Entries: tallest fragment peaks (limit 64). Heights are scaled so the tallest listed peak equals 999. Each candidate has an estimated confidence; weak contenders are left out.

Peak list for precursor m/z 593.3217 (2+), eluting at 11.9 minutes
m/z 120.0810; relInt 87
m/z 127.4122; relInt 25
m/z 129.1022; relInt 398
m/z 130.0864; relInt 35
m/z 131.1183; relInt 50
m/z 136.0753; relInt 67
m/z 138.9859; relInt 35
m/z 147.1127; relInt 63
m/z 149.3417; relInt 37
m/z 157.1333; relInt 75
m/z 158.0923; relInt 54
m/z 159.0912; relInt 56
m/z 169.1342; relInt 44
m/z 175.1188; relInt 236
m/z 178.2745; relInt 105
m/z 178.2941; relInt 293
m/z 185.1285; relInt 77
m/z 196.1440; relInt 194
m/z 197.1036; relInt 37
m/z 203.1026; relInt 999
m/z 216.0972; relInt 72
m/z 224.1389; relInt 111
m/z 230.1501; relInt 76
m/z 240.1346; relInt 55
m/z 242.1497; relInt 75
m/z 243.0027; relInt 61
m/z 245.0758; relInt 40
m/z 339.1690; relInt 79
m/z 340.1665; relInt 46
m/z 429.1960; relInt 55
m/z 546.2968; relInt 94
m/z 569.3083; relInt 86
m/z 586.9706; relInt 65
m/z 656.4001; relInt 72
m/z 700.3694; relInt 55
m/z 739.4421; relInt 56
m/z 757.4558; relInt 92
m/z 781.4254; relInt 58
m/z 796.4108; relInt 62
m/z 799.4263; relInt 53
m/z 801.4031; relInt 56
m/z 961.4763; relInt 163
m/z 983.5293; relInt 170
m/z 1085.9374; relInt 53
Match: IATKLETPEPS
How sure: high
Modifications: none
Elemental formula: C52H88N12O19
Calculated mass: 1184.6289 Da
Mass error: -0.0 ppm
Intensity explained: 33%
From protein: Coiled-coil domain-containing protein 40 (Ccdc40, Q8BI79)
Protein positions: 1182-1192
Residues whose order the peaks leave open: I1-A2, T3-E6, P8-E9, P10-S11
Ions assigned:
  157.1333 a2
  185.1285 b2
  203.1026 y2
  429.1960 y4
  656.4001 b6
  739.4421 b7-H2O
  757.4558 b7
  983.5293 b9

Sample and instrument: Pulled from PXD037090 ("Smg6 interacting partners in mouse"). Species sampled: Mus musculus. Sample conditions: material: chromatoid body from testis; genotype: control (Smg6 floxed, Ngn3-Cre negative); extract: DDX4 immunoprecipitation (chromatoid body isolation). enzyme=trypsin. Instrument: LTQ Orbitrap Elite, HCD.